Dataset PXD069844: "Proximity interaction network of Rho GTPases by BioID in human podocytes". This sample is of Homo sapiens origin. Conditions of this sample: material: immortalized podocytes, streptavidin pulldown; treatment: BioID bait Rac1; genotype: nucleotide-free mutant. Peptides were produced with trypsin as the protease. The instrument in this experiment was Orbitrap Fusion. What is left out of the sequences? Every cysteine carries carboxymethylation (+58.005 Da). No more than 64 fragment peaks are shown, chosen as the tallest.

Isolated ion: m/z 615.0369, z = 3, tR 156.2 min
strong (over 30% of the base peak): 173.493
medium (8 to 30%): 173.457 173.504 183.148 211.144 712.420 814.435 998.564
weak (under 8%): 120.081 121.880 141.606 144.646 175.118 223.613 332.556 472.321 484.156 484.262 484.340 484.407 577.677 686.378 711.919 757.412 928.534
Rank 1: LPPLPLTLALGAFLNHR (probable, 90%)
Mods: none | Formula: C88H143N23O20 | Precursor error: +0.5 ppm | Explained intensity: 33% | Protein: Mitochondrial import receptor subunit TOM40 homolog (TOMM40, O96008) | Order taken from the database: L1-P2, P3-L4, P5-L8, A9-L10, F13-H16
Peaks accounted for:
120.081	immonium F
175.118	y1
183.148	a2
211.144	b2
686.378	y5
711.919	y13^2
712.420	y13^2 isotope
757.412	y6
814.435	y7
998.564	y9